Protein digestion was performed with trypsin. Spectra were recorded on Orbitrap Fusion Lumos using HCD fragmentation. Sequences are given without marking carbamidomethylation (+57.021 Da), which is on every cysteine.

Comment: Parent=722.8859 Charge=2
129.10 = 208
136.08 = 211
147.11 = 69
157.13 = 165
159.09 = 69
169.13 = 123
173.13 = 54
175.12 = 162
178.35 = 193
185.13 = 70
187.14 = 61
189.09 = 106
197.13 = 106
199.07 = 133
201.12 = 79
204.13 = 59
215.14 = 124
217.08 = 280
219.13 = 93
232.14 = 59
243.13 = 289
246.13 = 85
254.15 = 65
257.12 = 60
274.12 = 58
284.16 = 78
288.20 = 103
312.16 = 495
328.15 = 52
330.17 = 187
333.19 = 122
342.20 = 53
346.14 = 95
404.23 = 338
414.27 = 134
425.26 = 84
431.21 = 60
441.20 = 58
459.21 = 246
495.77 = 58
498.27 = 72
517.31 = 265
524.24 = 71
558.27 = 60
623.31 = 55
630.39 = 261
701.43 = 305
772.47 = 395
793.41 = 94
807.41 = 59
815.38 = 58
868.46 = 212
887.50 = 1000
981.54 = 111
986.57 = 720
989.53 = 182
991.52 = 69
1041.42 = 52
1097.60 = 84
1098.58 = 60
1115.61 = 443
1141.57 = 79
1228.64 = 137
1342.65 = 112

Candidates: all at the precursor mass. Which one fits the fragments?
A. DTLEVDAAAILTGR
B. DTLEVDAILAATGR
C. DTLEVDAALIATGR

C, i.e. DTLEVDAALIATGR.

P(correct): 0.99
Assigned peaks:
y9 887.50
y10 986.57
b3-H2O 312.16
y11 1115.61
y8 772.47
y4 404.23
y7 701.43
int. LE 243.13
b2 217.08
y5 517.31
y6 630.39
b4 459.21
b3 330.17
int. AL-CO 157.13
y1 175.12
b2-H2O 199.07
int. TL 215.14
y3 333.19
int. TL-H2O 197.13
a2 189.09
y11-H2O 1097.60
int. AL 185.13
int. TL-CO 187.14
a4 431.21
y11-NH3 1098.58
b5 558.27
y2 232.14
b8 815.38
b4-H2O 441.20
int. LEV 342.20